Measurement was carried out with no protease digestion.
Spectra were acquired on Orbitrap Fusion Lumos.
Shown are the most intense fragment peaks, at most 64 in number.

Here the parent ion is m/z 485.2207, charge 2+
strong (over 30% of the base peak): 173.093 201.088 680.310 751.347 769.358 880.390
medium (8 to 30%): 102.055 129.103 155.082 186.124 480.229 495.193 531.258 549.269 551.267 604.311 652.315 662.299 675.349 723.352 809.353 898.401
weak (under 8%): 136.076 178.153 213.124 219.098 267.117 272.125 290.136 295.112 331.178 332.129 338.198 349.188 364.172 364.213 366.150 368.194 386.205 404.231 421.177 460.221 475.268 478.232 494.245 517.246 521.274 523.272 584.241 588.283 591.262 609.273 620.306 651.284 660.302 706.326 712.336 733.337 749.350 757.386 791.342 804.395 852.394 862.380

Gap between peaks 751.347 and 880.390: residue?
Measured gap 129.043 versus residue mass 129.043: a match to glutamate (E).

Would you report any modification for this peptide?
No modifications to list.

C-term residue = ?
A, alanine.

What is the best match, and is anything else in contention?
AEGKYMAEA
Confidence: 99%

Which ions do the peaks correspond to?
imm(E): 102.055
imm(Y): 136.076
a2: 173.093
int. GK: 186.124
b2: 201.088
y2: 219.098
int. YM-CO: 267.117
y3-H2O: 272.125
y3: 290.136
int. YM: 295.112
int. MAE: 332.129
int. GKY: 349.188
int. YMA: 366.150
b4-H2O: 368.194
b4: 386.205
y4: 421.177
int. EGKY: 478.232
int. GKYM: 480.229
int. KYMA: 494.245
int. YMAE: 495.193
a5: 521.274
b5-H2O: 531.258
b5: 549.269
y5: 584.241
a6: 652.315
b6-H2O: 662.299
b6: 680.310
y6: 712.336
a7: 723.352
b7-H2O: 733.337
b7: 751.347
y7: 769.358
a8: 852.394
b8-H2O: 862.380
b8: 880.390
y8: 898.401

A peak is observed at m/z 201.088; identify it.
Peak at m/z 201.088, assigned b2: the first 2 residues (AE), charge 1+.

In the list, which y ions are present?
y2, y3, y4, y5, y6, y7 and y8.

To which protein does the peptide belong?
Mitochondrial import receptor subunit TOM70 (TOMM70, O94826), residues 323 to 331.